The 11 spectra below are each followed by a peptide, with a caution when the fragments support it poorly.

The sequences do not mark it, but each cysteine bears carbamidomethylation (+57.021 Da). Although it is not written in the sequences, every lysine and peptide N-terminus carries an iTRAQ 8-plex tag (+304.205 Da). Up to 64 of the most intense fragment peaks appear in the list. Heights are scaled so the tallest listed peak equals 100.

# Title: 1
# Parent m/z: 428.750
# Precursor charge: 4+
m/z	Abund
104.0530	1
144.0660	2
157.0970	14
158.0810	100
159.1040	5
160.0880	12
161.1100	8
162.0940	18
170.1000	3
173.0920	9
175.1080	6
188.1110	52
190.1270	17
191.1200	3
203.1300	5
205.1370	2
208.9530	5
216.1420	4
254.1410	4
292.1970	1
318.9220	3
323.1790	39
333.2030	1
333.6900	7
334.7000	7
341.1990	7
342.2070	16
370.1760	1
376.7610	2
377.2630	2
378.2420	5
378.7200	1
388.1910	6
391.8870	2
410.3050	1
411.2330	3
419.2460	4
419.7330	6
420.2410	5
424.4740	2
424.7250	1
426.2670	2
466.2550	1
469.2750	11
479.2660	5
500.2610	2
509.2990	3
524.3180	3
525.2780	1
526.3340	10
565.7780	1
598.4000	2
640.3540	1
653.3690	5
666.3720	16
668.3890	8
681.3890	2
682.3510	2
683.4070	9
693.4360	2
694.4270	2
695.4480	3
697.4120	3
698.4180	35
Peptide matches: unknown

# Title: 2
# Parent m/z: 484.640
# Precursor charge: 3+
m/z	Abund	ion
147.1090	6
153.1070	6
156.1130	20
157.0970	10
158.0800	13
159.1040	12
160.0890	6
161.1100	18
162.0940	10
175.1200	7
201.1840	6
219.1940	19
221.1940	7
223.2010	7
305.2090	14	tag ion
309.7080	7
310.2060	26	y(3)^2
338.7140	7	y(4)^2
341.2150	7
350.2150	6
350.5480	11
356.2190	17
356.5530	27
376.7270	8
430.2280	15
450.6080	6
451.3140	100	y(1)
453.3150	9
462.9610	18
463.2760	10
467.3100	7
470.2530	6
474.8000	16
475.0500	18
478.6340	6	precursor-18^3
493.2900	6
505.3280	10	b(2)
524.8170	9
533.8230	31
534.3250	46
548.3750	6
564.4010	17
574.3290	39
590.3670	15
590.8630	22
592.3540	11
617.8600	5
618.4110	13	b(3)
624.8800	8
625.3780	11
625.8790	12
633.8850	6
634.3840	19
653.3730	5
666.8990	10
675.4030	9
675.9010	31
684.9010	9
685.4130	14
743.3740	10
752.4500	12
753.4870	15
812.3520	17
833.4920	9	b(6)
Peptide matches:
- TVLASGPAK (possible, 60%)

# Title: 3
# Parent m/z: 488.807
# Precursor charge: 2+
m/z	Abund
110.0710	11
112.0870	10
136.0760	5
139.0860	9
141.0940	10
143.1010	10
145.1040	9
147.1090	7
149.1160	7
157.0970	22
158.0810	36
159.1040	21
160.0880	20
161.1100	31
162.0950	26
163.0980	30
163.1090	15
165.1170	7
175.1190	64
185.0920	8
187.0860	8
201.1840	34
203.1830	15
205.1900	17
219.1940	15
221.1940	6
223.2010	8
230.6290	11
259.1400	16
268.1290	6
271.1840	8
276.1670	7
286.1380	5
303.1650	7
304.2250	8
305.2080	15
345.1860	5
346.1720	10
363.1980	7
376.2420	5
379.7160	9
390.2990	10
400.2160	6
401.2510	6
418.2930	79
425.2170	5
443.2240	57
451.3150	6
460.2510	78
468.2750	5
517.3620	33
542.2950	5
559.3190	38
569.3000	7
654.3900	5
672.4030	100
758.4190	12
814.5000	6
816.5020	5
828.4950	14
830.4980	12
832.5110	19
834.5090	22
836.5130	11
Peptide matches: none found

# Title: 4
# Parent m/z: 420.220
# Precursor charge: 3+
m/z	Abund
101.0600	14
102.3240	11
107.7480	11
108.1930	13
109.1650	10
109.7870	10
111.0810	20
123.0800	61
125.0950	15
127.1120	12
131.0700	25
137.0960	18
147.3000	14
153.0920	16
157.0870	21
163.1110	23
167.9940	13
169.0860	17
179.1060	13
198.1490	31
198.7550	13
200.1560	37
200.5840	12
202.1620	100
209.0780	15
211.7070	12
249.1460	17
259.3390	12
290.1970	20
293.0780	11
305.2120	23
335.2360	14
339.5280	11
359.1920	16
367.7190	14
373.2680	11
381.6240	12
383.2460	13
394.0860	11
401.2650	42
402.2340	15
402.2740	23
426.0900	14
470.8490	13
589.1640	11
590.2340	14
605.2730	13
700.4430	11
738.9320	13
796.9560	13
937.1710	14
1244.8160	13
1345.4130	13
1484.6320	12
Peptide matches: no peptide assigned

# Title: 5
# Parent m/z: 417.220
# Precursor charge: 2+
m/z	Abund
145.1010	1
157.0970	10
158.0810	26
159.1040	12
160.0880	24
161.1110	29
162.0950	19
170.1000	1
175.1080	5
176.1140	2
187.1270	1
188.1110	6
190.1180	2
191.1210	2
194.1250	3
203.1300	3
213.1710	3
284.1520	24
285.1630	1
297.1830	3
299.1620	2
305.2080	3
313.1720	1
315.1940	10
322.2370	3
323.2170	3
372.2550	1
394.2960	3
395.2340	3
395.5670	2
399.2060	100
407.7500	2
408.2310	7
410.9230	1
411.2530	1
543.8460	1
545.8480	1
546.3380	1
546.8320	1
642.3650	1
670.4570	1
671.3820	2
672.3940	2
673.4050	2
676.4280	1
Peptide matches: none found

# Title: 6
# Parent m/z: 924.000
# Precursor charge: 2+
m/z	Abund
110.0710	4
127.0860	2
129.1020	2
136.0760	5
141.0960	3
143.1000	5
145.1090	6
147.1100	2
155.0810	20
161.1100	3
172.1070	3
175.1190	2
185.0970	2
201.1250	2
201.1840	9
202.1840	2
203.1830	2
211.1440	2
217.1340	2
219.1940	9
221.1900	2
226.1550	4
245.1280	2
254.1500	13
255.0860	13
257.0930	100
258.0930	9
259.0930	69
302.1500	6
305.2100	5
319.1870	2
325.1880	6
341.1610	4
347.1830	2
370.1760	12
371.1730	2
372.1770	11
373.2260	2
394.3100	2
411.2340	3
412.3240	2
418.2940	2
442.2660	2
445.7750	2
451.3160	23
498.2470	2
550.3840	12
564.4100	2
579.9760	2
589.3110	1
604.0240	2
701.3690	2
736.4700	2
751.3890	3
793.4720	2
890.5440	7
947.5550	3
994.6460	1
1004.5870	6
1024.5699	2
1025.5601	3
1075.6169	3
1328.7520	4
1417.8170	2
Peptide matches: unidentified

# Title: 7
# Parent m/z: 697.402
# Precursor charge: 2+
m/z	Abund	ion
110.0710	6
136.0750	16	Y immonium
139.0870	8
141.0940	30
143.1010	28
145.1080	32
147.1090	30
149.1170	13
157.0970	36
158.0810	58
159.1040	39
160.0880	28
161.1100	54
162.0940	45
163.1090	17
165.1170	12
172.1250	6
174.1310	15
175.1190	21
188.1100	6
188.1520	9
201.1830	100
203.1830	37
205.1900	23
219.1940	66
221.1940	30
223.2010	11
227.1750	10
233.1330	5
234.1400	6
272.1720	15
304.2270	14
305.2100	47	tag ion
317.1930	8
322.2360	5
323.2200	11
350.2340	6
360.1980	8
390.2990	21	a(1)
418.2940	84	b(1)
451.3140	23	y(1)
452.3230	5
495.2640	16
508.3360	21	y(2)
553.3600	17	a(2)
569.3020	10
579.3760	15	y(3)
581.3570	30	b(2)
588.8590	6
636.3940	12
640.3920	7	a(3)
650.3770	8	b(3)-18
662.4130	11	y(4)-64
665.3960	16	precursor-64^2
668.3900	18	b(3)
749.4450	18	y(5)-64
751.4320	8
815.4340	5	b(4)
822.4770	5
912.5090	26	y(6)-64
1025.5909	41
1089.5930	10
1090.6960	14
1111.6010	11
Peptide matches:
- LYSM[Oxidation]AGK (likely, 80%)

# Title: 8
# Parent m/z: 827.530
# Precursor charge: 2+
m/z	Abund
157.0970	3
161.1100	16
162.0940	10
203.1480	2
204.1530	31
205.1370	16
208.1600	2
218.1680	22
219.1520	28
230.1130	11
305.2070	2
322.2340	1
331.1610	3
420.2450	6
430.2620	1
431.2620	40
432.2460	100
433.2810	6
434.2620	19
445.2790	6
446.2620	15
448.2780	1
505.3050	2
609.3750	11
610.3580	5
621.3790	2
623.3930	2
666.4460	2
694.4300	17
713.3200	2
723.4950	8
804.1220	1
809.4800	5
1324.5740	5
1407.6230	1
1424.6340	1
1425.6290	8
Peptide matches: unassigned

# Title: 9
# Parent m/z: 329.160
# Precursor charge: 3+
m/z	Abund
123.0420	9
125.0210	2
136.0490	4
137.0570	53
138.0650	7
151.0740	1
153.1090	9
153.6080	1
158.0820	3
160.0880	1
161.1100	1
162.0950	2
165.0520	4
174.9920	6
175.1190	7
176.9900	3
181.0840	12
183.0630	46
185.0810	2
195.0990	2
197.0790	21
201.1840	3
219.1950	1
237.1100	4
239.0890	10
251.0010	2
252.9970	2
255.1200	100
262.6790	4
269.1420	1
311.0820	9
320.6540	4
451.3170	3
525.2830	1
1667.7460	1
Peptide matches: unassigned

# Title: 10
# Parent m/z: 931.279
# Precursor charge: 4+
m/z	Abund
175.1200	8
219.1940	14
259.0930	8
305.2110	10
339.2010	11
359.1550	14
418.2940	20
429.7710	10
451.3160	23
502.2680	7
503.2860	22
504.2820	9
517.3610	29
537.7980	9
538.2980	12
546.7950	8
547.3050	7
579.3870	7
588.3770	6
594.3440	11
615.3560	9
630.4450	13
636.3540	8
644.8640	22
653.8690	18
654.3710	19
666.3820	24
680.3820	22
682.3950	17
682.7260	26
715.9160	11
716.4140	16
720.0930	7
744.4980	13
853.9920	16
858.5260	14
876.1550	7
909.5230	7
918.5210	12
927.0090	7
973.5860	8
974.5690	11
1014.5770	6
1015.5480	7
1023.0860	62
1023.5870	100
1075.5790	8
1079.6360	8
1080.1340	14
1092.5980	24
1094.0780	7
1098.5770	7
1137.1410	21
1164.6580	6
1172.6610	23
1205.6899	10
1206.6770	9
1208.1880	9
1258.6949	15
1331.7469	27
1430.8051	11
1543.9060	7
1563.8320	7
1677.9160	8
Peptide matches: not identified

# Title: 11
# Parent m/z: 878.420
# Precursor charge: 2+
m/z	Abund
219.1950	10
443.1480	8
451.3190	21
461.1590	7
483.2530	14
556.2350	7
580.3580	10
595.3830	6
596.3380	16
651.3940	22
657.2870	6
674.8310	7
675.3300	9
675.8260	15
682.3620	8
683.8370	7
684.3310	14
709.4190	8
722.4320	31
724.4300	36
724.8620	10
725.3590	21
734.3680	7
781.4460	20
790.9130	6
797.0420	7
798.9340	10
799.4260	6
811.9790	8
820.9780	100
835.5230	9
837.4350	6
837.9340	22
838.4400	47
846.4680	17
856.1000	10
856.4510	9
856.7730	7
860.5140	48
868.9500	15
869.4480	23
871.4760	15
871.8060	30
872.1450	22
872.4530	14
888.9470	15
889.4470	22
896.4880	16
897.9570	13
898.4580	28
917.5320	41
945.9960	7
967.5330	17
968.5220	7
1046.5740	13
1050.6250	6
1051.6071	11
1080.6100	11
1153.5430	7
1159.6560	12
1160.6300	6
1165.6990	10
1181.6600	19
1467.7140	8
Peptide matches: no reliable match

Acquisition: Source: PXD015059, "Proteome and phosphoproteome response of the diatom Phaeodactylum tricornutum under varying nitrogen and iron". Source organism: Phaeodactylum tricornutum. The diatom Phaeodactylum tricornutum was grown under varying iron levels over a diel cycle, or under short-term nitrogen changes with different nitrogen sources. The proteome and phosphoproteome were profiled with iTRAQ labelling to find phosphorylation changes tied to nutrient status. Proteolytic enzyme: trypsin. Instrument: LTQ Orbitrap Velos.